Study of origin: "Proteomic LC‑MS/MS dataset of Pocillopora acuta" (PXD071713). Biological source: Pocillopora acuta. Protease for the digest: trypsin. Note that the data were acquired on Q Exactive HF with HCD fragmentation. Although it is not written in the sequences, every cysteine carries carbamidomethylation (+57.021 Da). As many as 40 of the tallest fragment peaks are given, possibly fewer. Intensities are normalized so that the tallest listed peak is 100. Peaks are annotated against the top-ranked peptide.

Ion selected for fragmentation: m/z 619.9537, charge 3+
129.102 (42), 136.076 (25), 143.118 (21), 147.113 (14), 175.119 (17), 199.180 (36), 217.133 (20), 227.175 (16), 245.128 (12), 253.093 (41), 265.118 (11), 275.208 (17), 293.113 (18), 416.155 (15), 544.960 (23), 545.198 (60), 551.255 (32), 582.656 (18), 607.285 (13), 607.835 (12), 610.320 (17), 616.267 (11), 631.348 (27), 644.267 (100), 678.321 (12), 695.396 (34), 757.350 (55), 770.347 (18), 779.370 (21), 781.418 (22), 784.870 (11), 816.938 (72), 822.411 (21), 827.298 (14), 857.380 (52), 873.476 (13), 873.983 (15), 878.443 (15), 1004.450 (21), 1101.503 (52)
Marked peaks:
- 147.113: y1
- 275.208: y2
- 610.320: y5
- 770.347: y6
- 857.380: y7
- 1004.450: y8
- 1101.503: y9
- 551.255: y9²⁺
- 253.093: b2
- 416.155: b3
- 545.198: b4
- 644.267: b5
- 757.350: b6
- 129.102: y1-H2O
- 616.267: a5
- 217.133: int PF-CO
- 245.128: int PF
- 265.118: int YE-CO
- 293.113: int YE
- 136.076: Y immonium
Rank 1: DHYEVIPFSCGYDKK
Chance of being right: 0.99
Precursor error: -0.6 ppm
Share of listed intensity explained: 59%
Bonds covered: 11 of 14
Protein: CUB and zona pellucida-like domain-containing protein 1 (PMEA_00024742, A0AAU9XKK1)
Protein positions: 241-255
Neutral mass: 1856.839 Da